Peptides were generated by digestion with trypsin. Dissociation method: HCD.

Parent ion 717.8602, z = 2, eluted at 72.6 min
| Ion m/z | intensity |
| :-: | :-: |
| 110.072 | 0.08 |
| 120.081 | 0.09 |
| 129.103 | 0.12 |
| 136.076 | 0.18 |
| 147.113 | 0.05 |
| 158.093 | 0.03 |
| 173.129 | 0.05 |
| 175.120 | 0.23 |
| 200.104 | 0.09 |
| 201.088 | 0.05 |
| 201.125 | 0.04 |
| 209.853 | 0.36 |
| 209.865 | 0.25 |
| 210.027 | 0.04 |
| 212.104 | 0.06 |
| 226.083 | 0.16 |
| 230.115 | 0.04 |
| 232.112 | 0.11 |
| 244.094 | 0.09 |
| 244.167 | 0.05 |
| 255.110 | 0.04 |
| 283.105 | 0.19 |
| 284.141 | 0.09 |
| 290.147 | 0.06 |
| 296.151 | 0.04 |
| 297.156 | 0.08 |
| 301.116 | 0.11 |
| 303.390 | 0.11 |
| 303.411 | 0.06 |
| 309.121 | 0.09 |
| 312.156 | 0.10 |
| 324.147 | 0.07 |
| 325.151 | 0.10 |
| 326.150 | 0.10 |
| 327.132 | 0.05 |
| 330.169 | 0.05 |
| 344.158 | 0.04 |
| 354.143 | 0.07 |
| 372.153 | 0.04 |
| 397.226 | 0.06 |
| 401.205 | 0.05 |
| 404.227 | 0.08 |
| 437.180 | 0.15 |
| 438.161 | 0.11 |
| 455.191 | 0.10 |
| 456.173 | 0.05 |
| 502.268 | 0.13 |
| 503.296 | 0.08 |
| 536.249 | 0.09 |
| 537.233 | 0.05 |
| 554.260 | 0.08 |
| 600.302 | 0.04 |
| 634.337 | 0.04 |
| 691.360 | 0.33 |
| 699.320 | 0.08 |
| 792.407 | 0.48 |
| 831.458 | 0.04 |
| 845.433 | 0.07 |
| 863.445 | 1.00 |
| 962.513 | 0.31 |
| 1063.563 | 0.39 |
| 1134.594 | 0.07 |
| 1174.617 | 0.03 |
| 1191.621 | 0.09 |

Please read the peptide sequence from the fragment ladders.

The 2+ precursor ion, m/z 717.8602, has neutral mass 1433.706 Da.

The y series is read from the C-terminus and starts from water plus a proton (19.018):
y1 175.120: +156.102 = R
y3 404.227: +229.107 = possibly Q + T
y4 503.296: +99.069 = V
y5 634.337: +131.041 = M
y6 691.360: +57.023 = G
y7 792.407: +101.047 = T
y8 863.445: +71.038 = A
y9 962.513: +99.068 = V
y10 1063.563: +101.050 = T
y11 1134.594: +71.031 = A
y12 1191.621: +57.027 = G
Subtract the last y ion from the whole peptide (MH+): 243.09 = possibly D + Q, or E + N, or G + W

In the b series, reading runs from the N-terminus and begins at a proton (1.007):
b2 244.094: +243.087 = possibly D + Q, or E + N, or G + W
b3 301.116: +57.022 = G
b4 372.153: +71.037 = A

So far the sequence reads {243.087}GATVATGMV{229.107}R, with masses in place of the unread parts.

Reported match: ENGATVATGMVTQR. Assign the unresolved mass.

Gap 243.087 -> EN (243.086)
Gap 229.107 -> TQ (229.106)
Calculated mass 1433.693 Da; observed 1433.706 Da.

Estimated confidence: almost certain
Ions assigned: 175.120 = y1 | 404.227 = y3 | 503.296 = y4 | 634.337 = y5 | 691.360 = y6 | 792.407 = y7 | 863.445 = y8 | 962.513 = y9 | 1063.563 = y10 | 1134.594 = y11 | 1191.621 = y12 | 244.094 = b2 | 301.116 = b3 | 372.153 = b4 | 158.093 = y1-NH3 | 845.433 = y8-H2O | 226.083 = b2-H2O | 283.105 = b3-H2O | 354.143 = b4-H2O | 455.191 = b5-H2O | 456.173 = b5-NH3 | 554.260 = b6-H2O | 344.158 = a4 | 173.129 = int TV-CO | 201.125 = int TV | 212.104 = int TQ-H2O | 230.115 = int TQ